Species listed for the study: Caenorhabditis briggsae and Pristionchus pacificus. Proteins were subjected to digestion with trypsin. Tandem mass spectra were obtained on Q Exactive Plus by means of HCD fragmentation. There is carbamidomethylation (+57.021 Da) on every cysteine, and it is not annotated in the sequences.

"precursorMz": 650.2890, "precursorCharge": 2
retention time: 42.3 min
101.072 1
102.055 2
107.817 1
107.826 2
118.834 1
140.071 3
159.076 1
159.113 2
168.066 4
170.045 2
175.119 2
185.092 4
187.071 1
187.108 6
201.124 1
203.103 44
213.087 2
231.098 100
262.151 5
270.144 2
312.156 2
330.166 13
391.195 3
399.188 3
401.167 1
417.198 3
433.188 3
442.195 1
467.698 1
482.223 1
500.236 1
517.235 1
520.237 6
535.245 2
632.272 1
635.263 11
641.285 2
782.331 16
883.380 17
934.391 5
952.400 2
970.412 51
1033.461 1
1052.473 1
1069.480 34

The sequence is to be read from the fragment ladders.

A precursor at m/z 650.2890 with charge 2+ means a neutral mass of 1298.563 Da.

The y series is read from the C-terminus and starts from water plus a proton (19.018):
y1 175.119: +156.101 = R
y2 262.151: +87.032 = S
y3 391.195: +129.044 = E
y4 520.237: +129.042 = E
y5 635.263: +115.026 = D
y6 782.331: +147.068 = F
y7 883.380: +101.049 = T
y8 970.412: +87.032 = S
y9 1069.480: +99.068 = V
From the final y ion to the full peptide (MH+): 230.09 = possibly E + T, or M + V

b series, N-terminal residue first, counted from a proton (1.007):
b2 231.098: +230.091 = possibly E + T, or M + V
b3 330.166: +99.068 = V
b4 417.198: +87.032 = S

What the steps support is [230.091]VSTFDEESR; they leave the rest open.

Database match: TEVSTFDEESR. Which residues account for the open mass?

230.091 = TE (calculated 230.090)
Peptide mass: 1298.563 Da (calculated).

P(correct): 0.99
Matched peaks:
b2: 231.098
y8: 970.412
a2: 203.103
y9: 1069.480
y7: 883.380
y6: 782.331
b3: 330.166
y5: 635.263
y4: 520.237
internal-VS: 187.108
y2: 262.151
y7-H2O²⁺: 433.188
b4-H2O: 399.188
b4: 417.198
y3: 391.195
y8-H2O: 952.400
y1: 175.119
internal-VS-CO: 159.113
b2-H2O: 213.087
p-H2O²⁺: 641.285
y9²⁺: 535.245
b3-H2O: 312.156
imm E: 102.055
b5-H2O: 500.236
y7²⁺: 442.195